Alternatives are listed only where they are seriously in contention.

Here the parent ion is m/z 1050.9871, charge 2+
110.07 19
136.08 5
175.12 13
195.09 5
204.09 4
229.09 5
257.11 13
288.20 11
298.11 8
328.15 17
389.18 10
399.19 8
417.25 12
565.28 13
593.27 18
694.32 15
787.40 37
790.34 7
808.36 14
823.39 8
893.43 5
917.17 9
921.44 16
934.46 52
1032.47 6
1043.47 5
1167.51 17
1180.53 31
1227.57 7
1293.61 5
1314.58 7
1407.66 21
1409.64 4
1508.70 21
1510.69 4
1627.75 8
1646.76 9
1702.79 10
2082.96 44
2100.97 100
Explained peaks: 110.07 [Imm-H], 175.12 [y1], 195.09 [int. GH], 257.11 [b2], 288.20 [y2], 328.15 [b3], 399.19 [b4], 417.25 [y3], 565.28 [a6], 593.27 [b6], 694.32 [b7], 787.40 [y7], 790.34 [b8-H2O], 808.36 [b8], 823.39 [y14++], 921.44 [b9], 934.46 [y8], 1032.47 [y9-NH3], 1167.51 [b11], 1180.53 [y10], 1293.61 [y11], 1314.58 [b12], 1407.66 [y12], 1508.70 [y13], 1627.75 [y14-H2O], 1702.79 [y15], 2100.97 [precursor]
What it could be:
1) [Formyl]-EVAAGHTNIMDFPSADEIR | strong
Error: +0.7 ppm
Explained intensity: 81%
Cleavages seen: 13 of 18
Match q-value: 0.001
Residues whose order the peaks leave open: E1-V2, M10-D11, P13-D16

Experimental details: Sample organism: Trypanosoma brucei. Conditions of this sample: material: cells; time: bloodstream form. Digest: trypsin. Source instrument: Q Exactive. Fragment peaks have been charge-reduced to 1+ wherever their charge could be determined.